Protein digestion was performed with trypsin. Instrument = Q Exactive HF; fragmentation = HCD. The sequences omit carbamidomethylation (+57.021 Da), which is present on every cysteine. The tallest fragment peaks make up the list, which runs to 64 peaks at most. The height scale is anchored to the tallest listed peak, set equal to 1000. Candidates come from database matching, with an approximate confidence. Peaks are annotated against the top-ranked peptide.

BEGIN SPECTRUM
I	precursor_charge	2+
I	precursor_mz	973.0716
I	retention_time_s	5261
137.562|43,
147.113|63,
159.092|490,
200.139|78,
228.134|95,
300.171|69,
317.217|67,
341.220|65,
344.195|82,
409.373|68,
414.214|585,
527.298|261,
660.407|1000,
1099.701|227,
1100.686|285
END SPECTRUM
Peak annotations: y(6) 660.407 | b(3) 414.214 | imm(W) 159.092 | b(4) 527.298 | b(2) 228.134 | int(VPF) 344.195 | a(2) 200.139 | int(LW) 300.171 | y(3) 317.217 | int(GGLL) 341.220 | y(1) 147.113
Sequence: NLWLYGVGGLLVPFVGIK
Certainty: 90%
Mods: none | Chemical formula: C97H149N21O21 | Calculated monoisotopic mass: 1944.1237 Da | Precursor error: +2.5 ppm | Share of listed intensity explained: 82% | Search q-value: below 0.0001